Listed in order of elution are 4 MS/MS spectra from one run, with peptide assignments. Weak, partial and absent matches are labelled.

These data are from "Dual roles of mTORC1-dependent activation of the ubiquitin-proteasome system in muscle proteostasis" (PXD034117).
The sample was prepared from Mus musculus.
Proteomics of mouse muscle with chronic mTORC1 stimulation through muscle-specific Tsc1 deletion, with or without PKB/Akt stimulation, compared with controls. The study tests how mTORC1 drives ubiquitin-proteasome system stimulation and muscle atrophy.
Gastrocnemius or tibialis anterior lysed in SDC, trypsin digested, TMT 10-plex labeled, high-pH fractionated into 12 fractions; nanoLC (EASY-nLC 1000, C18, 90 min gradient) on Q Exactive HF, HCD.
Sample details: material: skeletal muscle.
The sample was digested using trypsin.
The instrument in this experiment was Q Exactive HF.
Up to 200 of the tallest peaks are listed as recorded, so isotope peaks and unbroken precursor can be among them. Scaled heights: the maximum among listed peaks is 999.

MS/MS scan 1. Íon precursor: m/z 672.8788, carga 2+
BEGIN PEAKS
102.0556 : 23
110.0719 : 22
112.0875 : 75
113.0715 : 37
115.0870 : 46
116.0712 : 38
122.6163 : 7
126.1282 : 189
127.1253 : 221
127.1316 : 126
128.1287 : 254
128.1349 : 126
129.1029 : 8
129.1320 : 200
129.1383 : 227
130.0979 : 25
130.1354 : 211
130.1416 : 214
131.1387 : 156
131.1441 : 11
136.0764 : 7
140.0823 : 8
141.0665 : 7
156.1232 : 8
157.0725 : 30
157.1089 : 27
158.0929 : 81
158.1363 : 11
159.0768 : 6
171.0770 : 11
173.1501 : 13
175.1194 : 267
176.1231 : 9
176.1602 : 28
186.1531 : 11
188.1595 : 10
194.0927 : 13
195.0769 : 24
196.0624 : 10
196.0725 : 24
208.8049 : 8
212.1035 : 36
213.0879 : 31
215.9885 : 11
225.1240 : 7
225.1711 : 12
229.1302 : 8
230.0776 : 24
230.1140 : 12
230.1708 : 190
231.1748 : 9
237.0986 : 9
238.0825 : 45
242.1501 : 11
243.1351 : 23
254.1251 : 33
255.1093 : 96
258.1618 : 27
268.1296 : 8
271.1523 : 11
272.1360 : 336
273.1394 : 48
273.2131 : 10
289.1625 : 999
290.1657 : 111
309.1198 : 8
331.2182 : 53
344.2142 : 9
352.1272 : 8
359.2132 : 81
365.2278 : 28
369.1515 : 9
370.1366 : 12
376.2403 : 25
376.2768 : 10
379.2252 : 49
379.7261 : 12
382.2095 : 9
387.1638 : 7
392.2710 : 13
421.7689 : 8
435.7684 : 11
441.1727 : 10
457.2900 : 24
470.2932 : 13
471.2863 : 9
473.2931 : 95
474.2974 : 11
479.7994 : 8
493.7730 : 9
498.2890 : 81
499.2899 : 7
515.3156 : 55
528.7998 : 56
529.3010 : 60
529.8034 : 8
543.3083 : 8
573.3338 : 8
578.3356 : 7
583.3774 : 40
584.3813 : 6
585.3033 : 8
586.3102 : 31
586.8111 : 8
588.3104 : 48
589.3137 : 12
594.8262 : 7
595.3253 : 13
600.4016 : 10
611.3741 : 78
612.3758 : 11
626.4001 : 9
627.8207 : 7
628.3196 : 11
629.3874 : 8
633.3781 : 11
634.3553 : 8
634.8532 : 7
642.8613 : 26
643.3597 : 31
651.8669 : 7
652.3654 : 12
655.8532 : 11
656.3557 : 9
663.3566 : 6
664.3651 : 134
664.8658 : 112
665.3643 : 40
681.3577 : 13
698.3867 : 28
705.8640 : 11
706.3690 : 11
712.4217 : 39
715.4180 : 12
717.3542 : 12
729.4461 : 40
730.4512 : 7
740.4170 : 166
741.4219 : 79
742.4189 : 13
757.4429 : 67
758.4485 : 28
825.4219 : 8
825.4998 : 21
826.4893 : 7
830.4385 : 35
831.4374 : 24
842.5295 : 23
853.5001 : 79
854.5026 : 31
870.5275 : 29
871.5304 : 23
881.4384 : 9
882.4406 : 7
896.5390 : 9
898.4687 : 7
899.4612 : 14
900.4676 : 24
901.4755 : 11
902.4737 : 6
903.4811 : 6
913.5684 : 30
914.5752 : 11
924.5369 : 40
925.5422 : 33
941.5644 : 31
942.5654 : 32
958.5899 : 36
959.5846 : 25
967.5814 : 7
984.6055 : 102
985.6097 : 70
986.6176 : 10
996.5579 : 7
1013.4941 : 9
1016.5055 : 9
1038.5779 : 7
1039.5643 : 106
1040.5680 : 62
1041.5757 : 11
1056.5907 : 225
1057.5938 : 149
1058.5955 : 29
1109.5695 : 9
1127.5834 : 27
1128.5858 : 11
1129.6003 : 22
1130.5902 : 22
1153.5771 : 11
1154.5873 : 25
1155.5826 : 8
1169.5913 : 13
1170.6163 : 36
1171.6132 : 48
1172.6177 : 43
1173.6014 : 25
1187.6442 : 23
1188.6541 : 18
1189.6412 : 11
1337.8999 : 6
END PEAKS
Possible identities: unassigned

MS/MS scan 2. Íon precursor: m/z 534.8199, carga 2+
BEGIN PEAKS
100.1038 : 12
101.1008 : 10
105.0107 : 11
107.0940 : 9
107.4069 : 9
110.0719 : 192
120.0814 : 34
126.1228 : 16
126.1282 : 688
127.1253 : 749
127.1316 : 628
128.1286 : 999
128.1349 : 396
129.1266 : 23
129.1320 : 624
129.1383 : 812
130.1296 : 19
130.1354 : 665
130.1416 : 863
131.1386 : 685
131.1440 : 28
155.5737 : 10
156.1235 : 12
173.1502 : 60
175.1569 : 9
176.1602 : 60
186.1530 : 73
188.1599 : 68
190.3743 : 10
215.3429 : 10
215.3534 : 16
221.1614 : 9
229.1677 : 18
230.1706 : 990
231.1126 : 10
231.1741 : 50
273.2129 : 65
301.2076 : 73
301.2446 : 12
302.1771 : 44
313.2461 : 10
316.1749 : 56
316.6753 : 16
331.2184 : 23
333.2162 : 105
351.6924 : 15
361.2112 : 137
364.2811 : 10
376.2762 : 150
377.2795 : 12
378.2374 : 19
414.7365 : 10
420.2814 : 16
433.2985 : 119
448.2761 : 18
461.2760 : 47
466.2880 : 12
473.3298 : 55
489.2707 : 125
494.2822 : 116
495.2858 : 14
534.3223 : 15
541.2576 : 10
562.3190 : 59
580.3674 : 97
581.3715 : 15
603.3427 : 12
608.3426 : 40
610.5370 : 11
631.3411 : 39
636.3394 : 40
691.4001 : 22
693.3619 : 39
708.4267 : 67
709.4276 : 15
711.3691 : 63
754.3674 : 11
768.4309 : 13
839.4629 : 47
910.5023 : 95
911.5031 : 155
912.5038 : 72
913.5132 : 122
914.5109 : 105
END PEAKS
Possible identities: unknown

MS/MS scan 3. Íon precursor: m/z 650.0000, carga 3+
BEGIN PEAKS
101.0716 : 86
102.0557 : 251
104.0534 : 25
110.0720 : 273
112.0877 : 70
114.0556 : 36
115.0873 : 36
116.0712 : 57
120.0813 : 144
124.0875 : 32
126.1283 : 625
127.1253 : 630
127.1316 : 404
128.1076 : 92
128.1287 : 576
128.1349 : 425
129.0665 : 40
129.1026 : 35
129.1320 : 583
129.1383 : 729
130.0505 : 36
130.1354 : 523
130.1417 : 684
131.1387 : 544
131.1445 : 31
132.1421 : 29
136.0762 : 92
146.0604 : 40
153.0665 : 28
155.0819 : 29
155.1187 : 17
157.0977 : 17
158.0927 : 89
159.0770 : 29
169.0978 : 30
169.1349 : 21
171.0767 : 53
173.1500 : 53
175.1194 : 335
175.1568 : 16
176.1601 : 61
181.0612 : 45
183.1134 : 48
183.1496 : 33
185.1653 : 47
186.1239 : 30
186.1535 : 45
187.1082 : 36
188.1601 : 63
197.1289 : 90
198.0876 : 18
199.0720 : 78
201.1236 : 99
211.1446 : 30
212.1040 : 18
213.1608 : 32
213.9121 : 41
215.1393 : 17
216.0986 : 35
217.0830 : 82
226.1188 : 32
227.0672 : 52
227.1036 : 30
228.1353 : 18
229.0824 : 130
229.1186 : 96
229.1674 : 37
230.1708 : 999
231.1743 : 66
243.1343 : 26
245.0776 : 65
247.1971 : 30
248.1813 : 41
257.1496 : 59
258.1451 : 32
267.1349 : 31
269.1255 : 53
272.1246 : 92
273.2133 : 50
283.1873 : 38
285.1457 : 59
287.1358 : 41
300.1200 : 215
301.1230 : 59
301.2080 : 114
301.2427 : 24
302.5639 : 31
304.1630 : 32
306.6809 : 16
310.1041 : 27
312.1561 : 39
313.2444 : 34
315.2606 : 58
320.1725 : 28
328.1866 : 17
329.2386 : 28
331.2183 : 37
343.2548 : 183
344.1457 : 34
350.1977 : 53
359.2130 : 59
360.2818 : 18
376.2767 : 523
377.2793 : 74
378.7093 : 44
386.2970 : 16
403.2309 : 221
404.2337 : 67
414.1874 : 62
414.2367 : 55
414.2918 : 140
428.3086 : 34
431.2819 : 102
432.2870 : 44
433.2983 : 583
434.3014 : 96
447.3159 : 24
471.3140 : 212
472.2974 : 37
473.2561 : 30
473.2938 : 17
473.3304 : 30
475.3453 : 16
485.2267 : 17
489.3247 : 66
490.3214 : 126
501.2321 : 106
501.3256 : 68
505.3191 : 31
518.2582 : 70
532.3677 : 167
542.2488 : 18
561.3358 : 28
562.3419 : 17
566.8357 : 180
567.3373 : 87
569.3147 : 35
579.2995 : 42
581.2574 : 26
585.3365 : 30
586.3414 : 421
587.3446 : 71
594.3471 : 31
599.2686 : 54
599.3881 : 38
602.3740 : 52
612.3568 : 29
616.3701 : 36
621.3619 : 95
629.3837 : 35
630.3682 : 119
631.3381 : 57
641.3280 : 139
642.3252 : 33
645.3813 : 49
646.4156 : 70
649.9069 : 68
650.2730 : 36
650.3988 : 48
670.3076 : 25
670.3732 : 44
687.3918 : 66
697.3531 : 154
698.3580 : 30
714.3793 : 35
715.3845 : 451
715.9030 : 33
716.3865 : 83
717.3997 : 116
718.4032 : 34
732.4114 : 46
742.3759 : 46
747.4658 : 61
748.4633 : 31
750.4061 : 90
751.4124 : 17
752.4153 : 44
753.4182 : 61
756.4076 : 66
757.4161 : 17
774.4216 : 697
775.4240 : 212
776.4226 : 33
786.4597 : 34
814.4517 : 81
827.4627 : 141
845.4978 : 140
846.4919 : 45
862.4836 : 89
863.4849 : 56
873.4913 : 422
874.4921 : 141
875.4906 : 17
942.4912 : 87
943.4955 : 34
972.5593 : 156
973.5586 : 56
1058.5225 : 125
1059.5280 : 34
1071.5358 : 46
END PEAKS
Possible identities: no reliable match
Several fragments fit a peptide of similar m/z: (+229.16)-AISESGVVINTNVGK(+229.16), 3+, precursor 649.39. Ions: y1 376.2767, b2 414.2918, y2 433.2983, b3 501.3256, y3 532.3677, b4 630.3682, b5 717.3997, b6 774.4216, b7 873.4913, b8 972.5593

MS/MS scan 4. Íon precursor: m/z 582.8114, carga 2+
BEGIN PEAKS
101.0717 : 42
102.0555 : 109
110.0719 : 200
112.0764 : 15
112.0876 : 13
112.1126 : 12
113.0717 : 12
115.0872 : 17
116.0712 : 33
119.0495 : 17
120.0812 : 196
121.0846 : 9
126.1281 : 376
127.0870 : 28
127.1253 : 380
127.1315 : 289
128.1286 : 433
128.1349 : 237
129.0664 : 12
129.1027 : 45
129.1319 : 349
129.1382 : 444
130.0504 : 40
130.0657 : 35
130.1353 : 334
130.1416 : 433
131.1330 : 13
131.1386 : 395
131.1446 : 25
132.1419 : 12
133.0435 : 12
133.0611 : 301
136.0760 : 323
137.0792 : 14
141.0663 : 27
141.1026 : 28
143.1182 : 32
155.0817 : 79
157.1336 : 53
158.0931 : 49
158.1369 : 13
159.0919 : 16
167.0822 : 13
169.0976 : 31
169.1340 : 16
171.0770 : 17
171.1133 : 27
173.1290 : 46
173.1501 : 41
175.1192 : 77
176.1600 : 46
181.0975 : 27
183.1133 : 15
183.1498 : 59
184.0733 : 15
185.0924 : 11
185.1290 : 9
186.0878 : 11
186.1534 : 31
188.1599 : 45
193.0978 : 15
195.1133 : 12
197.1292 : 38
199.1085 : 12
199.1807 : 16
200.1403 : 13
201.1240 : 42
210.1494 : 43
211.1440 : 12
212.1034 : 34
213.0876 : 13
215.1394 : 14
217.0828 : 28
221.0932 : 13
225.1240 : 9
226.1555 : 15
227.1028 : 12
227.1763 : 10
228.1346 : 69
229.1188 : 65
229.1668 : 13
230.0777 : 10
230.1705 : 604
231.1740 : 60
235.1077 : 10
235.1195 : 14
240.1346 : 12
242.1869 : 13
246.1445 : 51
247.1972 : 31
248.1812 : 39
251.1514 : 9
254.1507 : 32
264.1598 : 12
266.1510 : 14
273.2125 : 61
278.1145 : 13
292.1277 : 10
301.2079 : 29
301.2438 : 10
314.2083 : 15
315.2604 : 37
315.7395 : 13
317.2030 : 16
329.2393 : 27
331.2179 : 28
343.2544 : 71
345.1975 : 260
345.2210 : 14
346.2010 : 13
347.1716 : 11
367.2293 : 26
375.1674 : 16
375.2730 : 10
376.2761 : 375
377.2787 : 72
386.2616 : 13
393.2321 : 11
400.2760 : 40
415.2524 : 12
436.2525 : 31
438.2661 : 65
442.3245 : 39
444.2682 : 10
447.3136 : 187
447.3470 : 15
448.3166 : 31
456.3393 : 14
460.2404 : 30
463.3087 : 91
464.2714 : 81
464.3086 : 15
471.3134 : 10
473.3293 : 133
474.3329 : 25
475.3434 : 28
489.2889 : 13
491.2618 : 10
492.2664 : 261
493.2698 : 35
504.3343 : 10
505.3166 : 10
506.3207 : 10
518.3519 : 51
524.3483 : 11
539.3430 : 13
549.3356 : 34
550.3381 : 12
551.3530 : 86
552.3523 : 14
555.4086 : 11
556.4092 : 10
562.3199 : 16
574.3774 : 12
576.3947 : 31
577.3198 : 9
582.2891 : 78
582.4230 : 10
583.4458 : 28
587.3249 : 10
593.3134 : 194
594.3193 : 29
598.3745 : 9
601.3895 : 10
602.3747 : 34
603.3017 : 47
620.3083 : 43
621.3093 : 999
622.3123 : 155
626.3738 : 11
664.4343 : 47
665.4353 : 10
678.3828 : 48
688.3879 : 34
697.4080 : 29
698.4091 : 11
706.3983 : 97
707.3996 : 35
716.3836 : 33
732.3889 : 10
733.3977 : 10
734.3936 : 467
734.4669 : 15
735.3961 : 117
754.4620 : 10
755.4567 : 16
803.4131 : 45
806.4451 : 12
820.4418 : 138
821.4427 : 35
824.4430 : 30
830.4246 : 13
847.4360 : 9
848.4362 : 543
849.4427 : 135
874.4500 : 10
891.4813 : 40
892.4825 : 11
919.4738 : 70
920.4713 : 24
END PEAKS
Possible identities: unidentified